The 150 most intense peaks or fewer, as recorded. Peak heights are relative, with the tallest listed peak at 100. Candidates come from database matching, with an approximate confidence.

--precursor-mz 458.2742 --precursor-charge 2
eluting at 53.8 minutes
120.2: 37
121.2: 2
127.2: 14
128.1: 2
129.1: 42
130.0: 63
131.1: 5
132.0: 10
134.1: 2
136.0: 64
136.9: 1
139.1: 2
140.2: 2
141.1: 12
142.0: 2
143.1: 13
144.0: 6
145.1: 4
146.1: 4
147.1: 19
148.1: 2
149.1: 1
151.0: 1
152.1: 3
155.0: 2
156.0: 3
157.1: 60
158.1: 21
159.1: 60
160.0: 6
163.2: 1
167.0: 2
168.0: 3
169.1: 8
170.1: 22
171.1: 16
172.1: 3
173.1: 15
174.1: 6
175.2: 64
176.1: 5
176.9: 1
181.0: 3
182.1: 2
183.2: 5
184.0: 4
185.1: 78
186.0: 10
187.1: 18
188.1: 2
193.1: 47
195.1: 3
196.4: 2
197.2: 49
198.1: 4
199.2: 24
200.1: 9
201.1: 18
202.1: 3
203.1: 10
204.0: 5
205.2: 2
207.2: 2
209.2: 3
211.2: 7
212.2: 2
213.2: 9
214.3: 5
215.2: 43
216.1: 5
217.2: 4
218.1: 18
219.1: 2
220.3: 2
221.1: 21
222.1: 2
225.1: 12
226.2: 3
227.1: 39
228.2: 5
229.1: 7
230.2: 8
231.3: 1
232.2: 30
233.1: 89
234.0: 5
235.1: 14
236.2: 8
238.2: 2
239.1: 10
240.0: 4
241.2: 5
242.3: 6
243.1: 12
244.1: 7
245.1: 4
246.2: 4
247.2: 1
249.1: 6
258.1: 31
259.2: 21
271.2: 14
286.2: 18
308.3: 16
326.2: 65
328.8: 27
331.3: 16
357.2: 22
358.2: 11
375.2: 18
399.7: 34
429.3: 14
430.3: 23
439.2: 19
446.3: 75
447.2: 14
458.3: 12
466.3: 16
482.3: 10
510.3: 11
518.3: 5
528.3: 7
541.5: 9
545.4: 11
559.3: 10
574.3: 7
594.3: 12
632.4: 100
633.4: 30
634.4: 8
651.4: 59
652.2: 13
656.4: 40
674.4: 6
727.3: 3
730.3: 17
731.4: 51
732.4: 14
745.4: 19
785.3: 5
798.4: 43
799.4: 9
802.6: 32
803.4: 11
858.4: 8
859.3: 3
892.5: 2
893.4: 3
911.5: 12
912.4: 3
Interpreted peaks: 632.4 [y5] | 185.1 [b2] | 446.3 [y4] | 175.2 [y1] | 159.1 [W immonium] | 157.1 [a2] | 731.4 [y6] | 802.6 [y7] | 633.4 [y5 isotope] | 357.2 [y3-H2O or y6-H2O²⁺] | 375.2 [y3] | 732.4 [y6 isotope] | 447.2 [y4 isotope] | 429.3 [y4-NH3] | 803.4 [y7 isotope] | 541.5 [b5]
What it could be: {"LAVWAVTR": "almost certain, 99%"}
Modified residues: none; Explained intensity: 28%; Cleavages seen: 6 of 7; Precursor neutral mass: 914.534 Da; Residues the ladder does not order: V6-T7

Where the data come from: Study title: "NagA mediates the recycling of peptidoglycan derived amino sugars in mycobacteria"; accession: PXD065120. Sample: Mycolicibacterium smegmatis. Conditions of this sample: material: whole cells; medium: Middlebrook 7H9; time: mid-exponential phase (OD600 0.8); genotype: nagA deletion mutant. The peptides result from digestion with trypsin. Acquisition instrument: Orbitrap Fusion. Expect fragment mass errors of up to 0.5 m/z.